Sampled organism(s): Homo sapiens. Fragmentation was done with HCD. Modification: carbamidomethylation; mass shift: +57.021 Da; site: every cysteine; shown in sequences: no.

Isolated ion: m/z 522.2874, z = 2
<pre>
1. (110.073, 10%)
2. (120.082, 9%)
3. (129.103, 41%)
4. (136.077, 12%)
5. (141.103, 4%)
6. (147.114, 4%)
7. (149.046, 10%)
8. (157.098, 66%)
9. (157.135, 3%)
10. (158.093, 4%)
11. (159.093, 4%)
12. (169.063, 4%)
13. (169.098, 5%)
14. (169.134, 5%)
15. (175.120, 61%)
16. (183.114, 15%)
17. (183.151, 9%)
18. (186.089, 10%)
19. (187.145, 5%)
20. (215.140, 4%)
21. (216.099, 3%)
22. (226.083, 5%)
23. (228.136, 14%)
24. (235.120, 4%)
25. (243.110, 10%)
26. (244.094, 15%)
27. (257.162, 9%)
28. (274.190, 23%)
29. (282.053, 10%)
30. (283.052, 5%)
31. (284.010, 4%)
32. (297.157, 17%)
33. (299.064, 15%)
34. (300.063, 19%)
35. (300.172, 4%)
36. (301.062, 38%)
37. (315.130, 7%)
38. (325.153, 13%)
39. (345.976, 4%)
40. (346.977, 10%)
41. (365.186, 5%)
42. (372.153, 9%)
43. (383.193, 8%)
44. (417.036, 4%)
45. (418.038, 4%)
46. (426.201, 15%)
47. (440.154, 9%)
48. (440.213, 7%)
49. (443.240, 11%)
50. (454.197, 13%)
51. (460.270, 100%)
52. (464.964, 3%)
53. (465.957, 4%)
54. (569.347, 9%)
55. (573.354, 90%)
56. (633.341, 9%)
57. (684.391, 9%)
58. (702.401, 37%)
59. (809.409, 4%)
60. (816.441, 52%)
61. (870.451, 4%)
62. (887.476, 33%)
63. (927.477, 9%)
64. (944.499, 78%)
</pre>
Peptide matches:
- VGANEIWVR (confidence 99%)
Molecular formula: C47H74N14O13
Calculated monoisotopic mass: 1042.5560 Da
Bonds covered: 8 of 8
Neutral mass: 1042.560 Da
Annotation: a2 129.103, b2 157.098, y1-NH3 158.093, imm. W 159.093, y1 175.120, internal AN 186.089, internal NE-CO 216.099, internal NE-H2O 226.083, b3 228.136, internal GAN 243.110, internal NE 244.094, y2-NH3 257.162, y2 274.190, internal IW 300.172, internal ANE 315.130, b4-NH3 325.153, internal GANE 372.153, y3-NH3 443.240, b5-NH3 454.197, y3 460.270, y4 573.354, y5-H2O 684.391, y5 702.401, y6 816.441, y7-NH3 870.451, y7 887.476, y8-NH3 927.477, y8 944.499